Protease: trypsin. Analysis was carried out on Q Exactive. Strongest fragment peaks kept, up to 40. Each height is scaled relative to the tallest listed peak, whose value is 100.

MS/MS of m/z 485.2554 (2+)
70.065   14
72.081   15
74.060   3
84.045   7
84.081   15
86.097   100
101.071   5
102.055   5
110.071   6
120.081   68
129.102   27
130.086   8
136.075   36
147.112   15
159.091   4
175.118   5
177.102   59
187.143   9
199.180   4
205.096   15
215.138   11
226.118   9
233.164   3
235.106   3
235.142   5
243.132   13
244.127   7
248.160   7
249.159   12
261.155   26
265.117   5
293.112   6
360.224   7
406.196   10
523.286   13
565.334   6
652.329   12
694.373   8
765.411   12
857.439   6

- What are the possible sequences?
  GFLEYVNK - secure

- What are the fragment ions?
  72.081 = V immonium; 84.045 = E-H2O immonium; 84.081 = K-NH3 immonium; 86.097 = L/I immonium; 102.055 = E immonium; 120.081 = F immonium; 129.102 = y1-H2O; 130.086 = y1-NH3; 136.075 = Y immonium; 147.112 = y1; 177.102 = a2; 205.096 = b2; 215.138 = int(LE-CO); 243.132 = int(LE); 244.127 = y2-NH3; 261.155 = y2; 265.117 = int(EY-CO); 293.112 = int(EY); 360.224 = y3; 406.196 = int(LEY); 523.286 = y4; 652.329 = y5; 765.411 = y6

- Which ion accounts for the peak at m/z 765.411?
  m/z 765.411 represents y6, namely the last 6 residues (LEYVNK), charge 1+.

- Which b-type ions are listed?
  b2.

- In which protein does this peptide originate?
  Tyrosine-protein phosphatase non-receptor type 9 (MEDL_13964, A0A8S3QRH1), residues 16 to 23.

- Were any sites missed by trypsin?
  Zero.